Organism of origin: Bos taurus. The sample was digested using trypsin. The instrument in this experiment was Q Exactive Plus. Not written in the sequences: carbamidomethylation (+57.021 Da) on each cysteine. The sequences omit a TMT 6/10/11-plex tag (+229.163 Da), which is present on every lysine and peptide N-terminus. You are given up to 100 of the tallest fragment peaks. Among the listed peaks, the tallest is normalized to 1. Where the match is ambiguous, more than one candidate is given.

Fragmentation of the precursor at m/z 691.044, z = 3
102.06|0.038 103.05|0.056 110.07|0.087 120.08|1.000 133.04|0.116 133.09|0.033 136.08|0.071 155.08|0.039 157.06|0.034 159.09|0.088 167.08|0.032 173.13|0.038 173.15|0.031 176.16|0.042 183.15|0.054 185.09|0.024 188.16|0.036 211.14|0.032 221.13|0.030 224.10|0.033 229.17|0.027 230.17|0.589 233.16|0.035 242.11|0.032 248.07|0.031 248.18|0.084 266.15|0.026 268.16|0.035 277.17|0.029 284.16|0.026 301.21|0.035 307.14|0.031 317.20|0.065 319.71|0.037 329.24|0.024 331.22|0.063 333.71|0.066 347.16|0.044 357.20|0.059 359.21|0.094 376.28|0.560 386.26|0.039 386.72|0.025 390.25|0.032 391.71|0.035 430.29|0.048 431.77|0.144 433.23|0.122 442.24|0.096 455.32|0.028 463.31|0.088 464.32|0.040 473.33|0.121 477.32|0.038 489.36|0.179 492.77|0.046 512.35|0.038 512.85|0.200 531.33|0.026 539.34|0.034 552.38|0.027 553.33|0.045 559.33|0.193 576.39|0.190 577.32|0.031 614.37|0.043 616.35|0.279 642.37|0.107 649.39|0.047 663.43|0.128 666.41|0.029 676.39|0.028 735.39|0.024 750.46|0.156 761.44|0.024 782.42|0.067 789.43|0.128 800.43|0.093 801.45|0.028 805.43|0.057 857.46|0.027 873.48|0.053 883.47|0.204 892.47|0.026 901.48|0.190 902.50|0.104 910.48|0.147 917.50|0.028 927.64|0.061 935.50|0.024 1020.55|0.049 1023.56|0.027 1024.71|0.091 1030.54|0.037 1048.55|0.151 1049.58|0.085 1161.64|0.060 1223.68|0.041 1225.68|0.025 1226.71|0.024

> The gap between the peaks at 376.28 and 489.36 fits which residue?
Observed difference: 113.08. Matching residue: leucine or isoleucine (L/I). Residue mass: 113.08.

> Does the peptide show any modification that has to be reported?
No, none.

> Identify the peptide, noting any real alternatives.
SLEGPSTFLCSSSLK
Estimated probability: 0.99
Runners-up: n/a

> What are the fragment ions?
102.06 (Imm-E), 120.08 (Imm-F), 133.04 (Imm-C(cam)), 155.08 (int. GP), 167.08 (int. PS-H2O), 185.09 (int. PS), 224.10 (int. GPS-H2O), 230.17 (tag ion), 242.11 (int. GPS), 248.07 (int. CS), 317.20 (b1), 376.28 (y1), 430.29 (b2), 489.36 (y2), 531.33 (a3), 559.33 (b3), 576.39 (y3), 616.35 (b4), 663.43 (y4), 750.46 (y5), 782.42 (b6-H2O), 800.43 (b6), 873.48 (a7), 883.47 (b7-H2O), 892.47 (y6-H2O), 901.48 (b7), 910.48 (y6), 1020.55 (a8), 1030.54 (b8-H2O), 1048.55 (b8), 1161.64 (b9)

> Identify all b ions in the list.
b1, b2, b3, b4, b6, b7, b8 and b9.

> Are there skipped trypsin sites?
No site was missed.